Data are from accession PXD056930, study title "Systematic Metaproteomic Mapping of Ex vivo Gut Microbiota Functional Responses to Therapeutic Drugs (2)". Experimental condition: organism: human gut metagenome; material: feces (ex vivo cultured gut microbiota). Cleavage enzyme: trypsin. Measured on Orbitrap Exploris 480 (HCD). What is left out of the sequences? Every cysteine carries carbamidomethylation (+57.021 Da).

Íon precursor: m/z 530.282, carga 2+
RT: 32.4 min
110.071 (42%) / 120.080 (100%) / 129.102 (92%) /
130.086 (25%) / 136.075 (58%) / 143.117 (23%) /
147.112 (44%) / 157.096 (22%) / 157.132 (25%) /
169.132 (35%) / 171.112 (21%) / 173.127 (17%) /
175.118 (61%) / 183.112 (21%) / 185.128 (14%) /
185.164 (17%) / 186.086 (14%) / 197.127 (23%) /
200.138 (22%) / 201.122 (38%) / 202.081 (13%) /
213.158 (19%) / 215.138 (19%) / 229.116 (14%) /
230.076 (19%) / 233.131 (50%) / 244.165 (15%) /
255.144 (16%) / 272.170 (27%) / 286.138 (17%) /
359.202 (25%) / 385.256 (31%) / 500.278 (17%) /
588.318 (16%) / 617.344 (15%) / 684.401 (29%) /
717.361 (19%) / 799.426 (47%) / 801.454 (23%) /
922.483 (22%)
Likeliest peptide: M[Oxidation]LDALDIPR (very strong)
Mods: oxidation on M1
Explained intensity: 26%
Bonds covered: 6 of 8
Neutral mass: 1058.549 Da
Order not shown by the fragments: M1-L2, A4-L5
What each peak is:
m/z 175.118: y1
m/z 197.127: b2-CH4SO
m/z 233.131: a2
m/z 255.144: y2-NH3
m/z 272.170: y2
m/z 385.256: y3
m/z 500.278: y4
m/z 684.401: y6
m/z 799.426: y7